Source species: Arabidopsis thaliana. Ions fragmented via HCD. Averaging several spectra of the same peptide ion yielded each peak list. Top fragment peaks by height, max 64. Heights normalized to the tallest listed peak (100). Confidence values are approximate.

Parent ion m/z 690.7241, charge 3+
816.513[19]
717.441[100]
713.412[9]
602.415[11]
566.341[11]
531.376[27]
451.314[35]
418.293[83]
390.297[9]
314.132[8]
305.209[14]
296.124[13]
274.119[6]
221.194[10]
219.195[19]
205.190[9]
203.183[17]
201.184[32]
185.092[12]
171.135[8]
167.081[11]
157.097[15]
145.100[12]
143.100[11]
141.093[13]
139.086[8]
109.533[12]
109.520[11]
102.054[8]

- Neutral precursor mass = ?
  Neutral mass = 3 × (m/z − 1.00728) = 2069.150 Da.

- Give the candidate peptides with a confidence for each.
  [iTRAQ8plex]-IIADVVPSEEFDK[iTRAQ8plex]
Chance of being right: 99%
Runners-up: nothing close

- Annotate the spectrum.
  b4+ 717.441, b1+ 418.293, y1+ 451.314, b2+ 531.376, b5+ 816.513, internal PS-CO 157.097, tag ion 305.209, internal PSE-H2O 296.124, internal PS 185.092, b3+ 602.415, internal PS-H2O 167.081, y2+ 566.341, a1+ 390.297, y3+ 713.412, internal PSE 314.132, E immonium 102.054

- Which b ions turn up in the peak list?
  b1, b2, b3, b4 and b5.

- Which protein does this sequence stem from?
  ATP-dependent Clp protease proteolytic subunit-related protein 3, chloroplastic (CLPR3, Q8L770), residues 310 to 322.

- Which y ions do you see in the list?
  y1, y2 and y3.

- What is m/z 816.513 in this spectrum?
  The peak at m/z 816.513 is b5+: the first 5 residues (IIADV), charge 1+.